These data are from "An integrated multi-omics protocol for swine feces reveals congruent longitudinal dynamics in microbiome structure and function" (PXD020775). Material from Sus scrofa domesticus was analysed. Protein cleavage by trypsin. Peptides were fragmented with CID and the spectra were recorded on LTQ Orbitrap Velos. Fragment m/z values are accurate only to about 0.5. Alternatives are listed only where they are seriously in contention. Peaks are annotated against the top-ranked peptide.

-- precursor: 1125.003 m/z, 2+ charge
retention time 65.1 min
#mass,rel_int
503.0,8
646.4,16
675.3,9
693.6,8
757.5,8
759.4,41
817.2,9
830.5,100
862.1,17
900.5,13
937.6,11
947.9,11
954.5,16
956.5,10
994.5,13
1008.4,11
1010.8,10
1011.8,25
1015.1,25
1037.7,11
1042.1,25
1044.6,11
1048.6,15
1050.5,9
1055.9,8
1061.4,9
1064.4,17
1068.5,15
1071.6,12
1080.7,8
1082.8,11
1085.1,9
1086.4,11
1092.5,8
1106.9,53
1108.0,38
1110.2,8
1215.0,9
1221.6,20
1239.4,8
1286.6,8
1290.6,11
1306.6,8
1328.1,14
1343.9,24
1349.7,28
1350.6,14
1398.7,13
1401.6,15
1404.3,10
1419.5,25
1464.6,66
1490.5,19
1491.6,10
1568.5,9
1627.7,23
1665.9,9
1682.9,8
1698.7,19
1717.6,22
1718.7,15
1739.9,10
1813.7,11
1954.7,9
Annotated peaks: y5 (646.4) | y6 +L (759.4) | y7 +A (830.5) | y9 +YI (1106.9) | y10 +D (1221.6) | y12 +GA (1349.7) | y12(2+) (675.3) | y13 +D (1464.6) | y14 +Y (1627.7) | y15 +A (1698.7) | y16 +D (1813.7) | y18(2+) +SQ (1015.1) | b8 (900.5) | b12 (1306.6) | b13 +I (1419.5) | b14 +A (1490.5) | b16 +LN (1717.6) | b13-H2O (1401.6) | a7 (757.5) | y9 iso1 (1108.0) | y12 iso1 (1350.6) | b14 iso1 (1491.6) | b16 iso1 (1718.7)
Candidates:
* GYSQDAYDGADYIALNEDLR: 0.50
* GYSQDAYDGADYLALNEDLR: 0.50
Leucine and isoleucine cannot be told apart here.